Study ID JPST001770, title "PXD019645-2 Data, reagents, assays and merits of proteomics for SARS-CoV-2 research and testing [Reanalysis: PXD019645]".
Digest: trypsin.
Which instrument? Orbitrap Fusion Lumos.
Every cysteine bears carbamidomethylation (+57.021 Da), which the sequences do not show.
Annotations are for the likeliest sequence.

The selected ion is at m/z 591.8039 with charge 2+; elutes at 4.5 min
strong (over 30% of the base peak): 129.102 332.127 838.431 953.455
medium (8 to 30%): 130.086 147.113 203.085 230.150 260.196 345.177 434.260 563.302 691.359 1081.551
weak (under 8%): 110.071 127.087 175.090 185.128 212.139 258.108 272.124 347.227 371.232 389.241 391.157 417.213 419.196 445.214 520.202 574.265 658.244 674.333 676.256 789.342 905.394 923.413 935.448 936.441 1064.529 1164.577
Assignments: 147.113 (y1+ +K); 260.196 (y2+ +I); 347.227 (y3+ +S); 434.260 (y4+ +S); 563.302 (y5+ +E); 691.359 (y6+ +Q); 838.431 (y7+ +F); 953.455 (y8+ +D); 1081.551 (y9+ +K); 230.150 (b2+ +TK); 345.177 (b3+ +D); 923.413 (b8+); 129.102 (y1-H2O+); 130.086 (y1-NH3+); 674.333 (y6-NH3+); 935.448 (y8-H2O+); 1064.529 (y9-NH3+); 212.139 (b2-H2O+); 905.394 (b8-H2O+); 258.108 (int QE); 520.202 (int DFQE)
Candidate sequences: {"TKDFQESSIK": "very high"}
Modifications: none
Molecular formula: C51H83N13O19
Theoretical neutral mass: 1181.5928 Da
Neutral mass: 1181.593 Da